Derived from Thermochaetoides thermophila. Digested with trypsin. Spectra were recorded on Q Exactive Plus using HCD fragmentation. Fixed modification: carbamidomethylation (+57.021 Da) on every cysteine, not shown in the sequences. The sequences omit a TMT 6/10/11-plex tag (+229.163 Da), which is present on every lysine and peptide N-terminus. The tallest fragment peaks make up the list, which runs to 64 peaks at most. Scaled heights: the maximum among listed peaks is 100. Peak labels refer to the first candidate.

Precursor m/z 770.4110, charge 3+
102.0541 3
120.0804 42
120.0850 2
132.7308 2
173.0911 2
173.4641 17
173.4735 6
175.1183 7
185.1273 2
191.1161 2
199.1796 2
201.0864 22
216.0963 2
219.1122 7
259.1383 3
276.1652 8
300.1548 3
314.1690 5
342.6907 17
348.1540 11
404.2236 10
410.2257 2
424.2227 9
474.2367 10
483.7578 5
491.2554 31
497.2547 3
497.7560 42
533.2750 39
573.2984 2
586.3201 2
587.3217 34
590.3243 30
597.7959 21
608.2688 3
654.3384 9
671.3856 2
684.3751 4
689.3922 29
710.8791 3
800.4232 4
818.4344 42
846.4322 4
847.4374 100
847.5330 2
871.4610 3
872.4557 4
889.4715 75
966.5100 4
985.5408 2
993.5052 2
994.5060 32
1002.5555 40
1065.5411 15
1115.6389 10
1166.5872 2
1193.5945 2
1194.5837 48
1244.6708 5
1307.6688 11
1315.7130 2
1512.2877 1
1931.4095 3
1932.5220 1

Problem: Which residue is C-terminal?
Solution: Arginine (R)

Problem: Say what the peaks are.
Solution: 102.0541 imm(E); 120.0804 imm(F); 173.0911 int(AE-CO); 175.1183 y1; 185.1273 int(LA); 191.1161 int(FA-CO); 201.0864 int(AE); 216.0963 int(SQ); 219.1122 int(FA); 259.1383 y2-NH3; 276.1652 y2; 300.1548 int(AEV); 314.1690 int(AEL); 348.1540 int(FAE); 404.2236 y3; 474.2367 b2; 491.2554 y4; 573.2984 y5-NH3; 587.3217 b3; 590.3243 y5; 608.2688 int(PYFAE); 671.3856 y6-H2O; 684.3751 b4; 689.3922 y6; 800.4232 y7-H2O; 818.4344 y7; 847.4374 b5; 871.4610 y8-H2O; 889.4715 y8; 966.5100 a6; 994.5060 b6; 1002.5555 y9; 1065.5411 b7; 1115.6389 y10; 1166.5872 a8; 1194.5837 b8; 1244.6708 y11; 1307.6688 b9; 1315.7130 y12

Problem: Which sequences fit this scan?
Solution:
1. EDLPYFAELLAEVVSQTR [confident]

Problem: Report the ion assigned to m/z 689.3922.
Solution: The annotation at m/z 689.3922 is y6, which stands for the last 6 residues (VVSQTR), charge 1+.

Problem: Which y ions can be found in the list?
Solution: y1, y2, y3, y4, y5, y6, y7, y8, y9, y10, y11 and y12.

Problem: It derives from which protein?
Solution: Cytochrome b-c1 complex subunit 2, mitochondrial (CTHT_0007240, G0RYM7, Chaetomium thermophilum), residues 127 to 144.